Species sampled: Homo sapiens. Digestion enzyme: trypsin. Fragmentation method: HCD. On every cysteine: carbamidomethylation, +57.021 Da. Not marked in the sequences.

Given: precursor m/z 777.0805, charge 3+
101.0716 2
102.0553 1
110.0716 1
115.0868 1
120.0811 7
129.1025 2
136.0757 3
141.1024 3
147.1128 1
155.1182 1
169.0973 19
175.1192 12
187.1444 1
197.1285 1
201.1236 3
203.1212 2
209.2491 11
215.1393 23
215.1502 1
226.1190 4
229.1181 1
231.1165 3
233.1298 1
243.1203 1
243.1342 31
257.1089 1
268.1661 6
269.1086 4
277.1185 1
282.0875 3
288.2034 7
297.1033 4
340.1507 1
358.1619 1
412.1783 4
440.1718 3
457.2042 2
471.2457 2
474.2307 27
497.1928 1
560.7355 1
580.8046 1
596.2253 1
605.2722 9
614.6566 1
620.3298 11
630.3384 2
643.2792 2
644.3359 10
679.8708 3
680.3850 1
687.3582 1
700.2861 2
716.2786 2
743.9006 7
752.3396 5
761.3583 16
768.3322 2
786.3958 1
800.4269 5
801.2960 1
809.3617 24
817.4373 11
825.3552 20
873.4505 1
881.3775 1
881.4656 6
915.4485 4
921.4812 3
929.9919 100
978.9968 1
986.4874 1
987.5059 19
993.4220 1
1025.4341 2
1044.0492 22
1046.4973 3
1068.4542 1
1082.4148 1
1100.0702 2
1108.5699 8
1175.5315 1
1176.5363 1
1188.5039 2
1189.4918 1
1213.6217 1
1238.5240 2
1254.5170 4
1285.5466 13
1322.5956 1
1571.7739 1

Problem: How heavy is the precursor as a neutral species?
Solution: Using (m/z − 1.00728) × 3, the mass is 2328.220 Da.

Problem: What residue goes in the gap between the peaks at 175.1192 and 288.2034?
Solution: The residue matching the gap of 113.0842 is leucine or isoleucine (L/I), residue mass 113.0841.

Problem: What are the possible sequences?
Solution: IEIDPQFQVVRTQETQEIR (99%)

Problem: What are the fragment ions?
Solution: y1 175.1192; y2 288.2034; y9^2 580.8046; y10^2 630.3384; y11^2 679.8708; y12^2 743.9006; y13^2 817.4373; y14^2 881.4656; y15^2 929.9919; y16^2 987.5059; y17^2 1044.0492; y18^2 1108.5699; b2 243.1342; b4 471.2457; y8-H2O 986.4874; y15-NH3^2 921.4812; y16-NH3^2 978.9968; a2 215.1393; int ID-CO 201.1236; int PQ 226.1190; int ID 229.1181; int EID-H2O 340.1507; int EID 358.1619; imm. Q 101.0716; imm. E 102.0553; imm. F 120.0811

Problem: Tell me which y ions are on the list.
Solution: y1, y2, y9, y10, y11, y12, y13, y14, y15, y16, y17 and y18.

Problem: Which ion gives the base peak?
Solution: The identity of the m/z 929.9919 peak is y15^2: the last 15 residues (PQFQVVRTQETQEIR), charge 2+.

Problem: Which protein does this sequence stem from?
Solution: Keratin, type II cytoskeletal 78 (KRT78, Q8N1N4), residues 98 to 116.